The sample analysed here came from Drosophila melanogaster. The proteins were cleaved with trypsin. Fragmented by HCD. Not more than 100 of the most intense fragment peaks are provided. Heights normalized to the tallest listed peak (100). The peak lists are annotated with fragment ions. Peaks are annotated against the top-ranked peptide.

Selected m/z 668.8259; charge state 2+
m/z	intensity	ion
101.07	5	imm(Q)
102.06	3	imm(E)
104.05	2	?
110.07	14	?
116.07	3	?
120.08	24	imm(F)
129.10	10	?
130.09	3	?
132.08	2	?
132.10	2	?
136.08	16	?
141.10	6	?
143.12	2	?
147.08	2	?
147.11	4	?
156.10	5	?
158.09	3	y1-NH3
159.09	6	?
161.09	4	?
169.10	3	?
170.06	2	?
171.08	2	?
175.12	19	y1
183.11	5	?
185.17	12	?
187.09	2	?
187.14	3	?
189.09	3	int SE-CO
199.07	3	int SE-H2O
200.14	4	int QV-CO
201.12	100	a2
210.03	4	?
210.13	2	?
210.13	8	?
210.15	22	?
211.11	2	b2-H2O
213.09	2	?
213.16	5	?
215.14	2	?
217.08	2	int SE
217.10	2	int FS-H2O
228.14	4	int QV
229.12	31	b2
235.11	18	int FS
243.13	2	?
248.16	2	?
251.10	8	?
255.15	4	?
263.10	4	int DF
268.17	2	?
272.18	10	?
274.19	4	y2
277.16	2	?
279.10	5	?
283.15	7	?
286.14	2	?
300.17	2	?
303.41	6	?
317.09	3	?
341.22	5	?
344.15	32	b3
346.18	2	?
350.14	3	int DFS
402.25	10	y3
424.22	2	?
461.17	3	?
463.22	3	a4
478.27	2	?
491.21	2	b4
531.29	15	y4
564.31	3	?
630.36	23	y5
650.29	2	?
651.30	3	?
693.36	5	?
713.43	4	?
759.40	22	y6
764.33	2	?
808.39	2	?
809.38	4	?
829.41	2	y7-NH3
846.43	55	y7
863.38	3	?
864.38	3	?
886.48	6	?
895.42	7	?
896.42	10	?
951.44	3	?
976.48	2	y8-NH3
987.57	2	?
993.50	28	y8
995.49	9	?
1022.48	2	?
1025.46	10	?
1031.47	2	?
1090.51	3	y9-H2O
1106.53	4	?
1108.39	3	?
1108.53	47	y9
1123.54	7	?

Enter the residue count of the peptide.
11 amino acid residues.

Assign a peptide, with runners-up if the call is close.
DIDFSEVEQVR - 99%

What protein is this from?
omega-amidase (Dmel\CG8132, Q9VHE4), residues 252 to 262.

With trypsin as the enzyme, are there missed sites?
None were missed.

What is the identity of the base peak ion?
That peak, m/z 201.12, is a2: the first 2 residues (DI), charge 1+, minus CO.

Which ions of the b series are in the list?
b2, b3 and b4.